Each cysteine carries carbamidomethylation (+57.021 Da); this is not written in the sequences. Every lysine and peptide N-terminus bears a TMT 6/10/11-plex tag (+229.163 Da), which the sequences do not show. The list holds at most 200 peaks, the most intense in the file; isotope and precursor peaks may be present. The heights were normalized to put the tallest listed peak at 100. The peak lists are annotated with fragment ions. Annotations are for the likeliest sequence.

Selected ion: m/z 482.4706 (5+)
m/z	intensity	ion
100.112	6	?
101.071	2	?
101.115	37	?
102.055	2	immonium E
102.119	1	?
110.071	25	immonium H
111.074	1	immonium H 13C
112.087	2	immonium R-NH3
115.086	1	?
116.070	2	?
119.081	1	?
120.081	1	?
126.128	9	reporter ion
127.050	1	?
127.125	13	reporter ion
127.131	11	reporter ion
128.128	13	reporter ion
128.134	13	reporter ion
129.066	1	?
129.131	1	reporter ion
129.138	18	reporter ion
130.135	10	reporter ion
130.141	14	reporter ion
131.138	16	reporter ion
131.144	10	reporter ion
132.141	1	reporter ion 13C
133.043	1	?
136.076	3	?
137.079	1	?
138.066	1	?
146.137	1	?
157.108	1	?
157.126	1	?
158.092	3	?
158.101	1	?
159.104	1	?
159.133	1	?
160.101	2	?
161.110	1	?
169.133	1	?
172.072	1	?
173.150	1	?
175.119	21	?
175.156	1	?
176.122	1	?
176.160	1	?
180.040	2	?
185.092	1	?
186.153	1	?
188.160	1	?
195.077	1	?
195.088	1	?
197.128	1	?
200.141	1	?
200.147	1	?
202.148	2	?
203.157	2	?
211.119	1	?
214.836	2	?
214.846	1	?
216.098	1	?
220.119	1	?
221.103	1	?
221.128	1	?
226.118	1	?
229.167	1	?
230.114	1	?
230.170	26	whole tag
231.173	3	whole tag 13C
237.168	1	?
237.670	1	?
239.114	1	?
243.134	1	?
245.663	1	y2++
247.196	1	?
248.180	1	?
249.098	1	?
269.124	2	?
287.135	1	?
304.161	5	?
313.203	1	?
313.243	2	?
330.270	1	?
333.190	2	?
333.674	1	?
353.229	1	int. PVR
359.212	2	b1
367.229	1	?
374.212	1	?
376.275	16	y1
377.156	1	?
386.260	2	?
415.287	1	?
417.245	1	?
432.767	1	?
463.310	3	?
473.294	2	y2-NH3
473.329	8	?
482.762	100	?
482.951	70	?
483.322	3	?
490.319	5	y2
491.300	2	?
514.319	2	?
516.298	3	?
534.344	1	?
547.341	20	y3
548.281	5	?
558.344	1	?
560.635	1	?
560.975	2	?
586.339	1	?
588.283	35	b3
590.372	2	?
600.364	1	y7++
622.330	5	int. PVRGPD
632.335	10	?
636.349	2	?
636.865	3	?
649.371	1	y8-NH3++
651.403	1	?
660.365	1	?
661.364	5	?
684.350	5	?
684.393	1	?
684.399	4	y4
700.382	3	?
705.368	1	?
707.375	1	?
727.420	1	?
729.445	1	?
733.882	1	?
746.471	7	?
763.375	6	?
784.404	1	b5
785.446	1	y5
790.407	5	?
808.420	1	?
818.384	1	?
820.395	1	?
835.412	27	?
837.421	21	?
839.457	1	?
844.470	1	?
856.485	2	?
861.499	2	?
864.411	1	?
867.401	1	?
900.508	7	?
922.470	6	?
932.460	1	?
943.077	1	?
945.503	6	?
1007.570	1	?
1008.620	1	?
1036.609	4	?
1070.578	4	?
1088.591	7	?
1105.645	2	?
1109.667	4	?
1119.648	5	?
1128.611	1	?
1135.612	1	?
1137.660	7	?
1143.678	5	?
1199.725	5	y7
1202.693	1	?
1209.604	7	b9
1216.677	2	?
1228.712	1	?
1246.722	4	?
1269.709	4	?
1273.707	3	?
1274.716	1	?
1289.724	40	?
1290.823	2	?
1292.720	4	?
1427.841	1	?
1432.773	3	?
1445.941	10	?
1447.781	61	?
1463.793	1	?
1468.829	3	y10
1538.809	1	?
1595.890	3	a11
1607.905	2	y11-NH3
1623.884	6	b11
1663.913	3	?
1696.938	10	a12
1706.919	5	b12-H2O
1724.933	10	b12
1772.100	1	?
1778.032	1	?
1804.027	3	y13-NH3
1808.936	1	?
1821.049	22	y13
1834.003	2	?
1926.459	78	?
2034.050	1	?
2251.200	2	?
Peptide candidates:
1. ENDPVRGPDGKTHGNK - 0.99
PTMs: only the fixed ones
Calculated monoisotopic mass: 2407.3177 Da
Mass error: -0.4 ppm
Bonds covered: 10 of 15
Taxon: Homo sapiens
Observed mass: 2407.317 Da
Stretches of unproven order: N2-D3, P4-V5, G7-D9, G10-K11

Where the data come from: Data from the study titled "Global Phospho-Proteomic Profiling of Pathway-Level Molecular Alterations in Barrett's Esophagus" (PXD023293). This one is from Homo sapiens. Sample conditions: material: esophageal biopsy; multiplexed: Barrett's esophagus, paired adjacent normal and non-Barrett's control biopsies. Proteins were proteolysed with trypsin. The peptides were measured on Q Exactive HF-X. Multiply charged fragments may be listed at their singly charged m/z, since the data were charge-deconvoluted.